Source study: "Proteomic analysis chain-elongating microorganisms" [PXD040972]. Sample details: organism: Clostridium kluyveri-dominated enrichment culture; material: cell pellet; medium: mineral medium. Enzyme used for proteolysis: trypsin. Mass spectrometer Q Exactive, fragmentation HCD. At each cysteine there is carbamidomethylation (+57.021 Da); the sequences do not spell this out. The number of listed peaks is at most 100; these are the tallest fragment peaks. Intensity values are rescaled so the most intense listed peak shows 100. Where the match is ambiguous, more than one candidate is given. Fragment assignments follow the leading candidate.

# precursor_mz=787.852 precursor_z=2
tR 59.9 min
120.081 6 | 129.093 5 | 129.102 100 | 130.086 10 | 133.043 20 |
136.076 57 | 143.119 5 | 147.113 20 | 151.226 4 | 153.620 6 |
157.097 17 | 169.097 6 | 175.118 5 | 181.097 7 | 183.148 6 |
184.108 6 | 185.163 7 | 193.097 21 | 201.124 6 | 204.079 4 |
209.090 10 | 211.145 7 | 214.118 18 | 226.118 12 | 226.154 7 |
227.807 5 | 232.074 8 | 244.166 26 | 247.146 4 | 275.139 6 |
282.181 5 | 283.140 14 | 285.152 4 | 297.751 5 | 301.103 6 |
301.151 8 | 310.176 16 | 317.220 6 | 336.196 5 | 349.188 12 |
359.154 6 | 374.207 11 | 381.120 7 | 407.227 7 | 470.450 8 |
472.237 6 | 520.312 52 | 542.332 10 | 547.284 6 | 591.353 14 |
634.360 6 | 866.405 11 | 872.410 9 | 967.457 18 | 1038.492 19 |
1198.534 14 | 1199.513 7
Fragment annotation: {"147.11": "y1", "310.18": "y2", "520.31": "y4", "591.35": "y5", "866.41": "y7", "967.46": "y8", "1038.49": "y9", "1198.53": "y10", "157.10": "b2", "214.12": "b3", "130.09": "y1-NH3", "129.10": "a2", "169.10": "internal AP", "183.15": "internal PL-CO", "204.08": "internal CA-CO", "211.15": "internal PL", "232.07": "internal CA", "282.18": "internal APL", "374.21": "internal PLY", "381.12": "internal GYC", "133.04": "imm(C(cam))", "136.08": "imm(Y)"}
Suggested sequence: GVGYCATCDAPLYK - near certain, 99%
Intensity explained: 62% | Backbone bonds with an ion: 10 of 13 | Neutral mass: 1573.689 Da | Order not fixed by the main ion series: G1-V2, C8-D9, P11-L12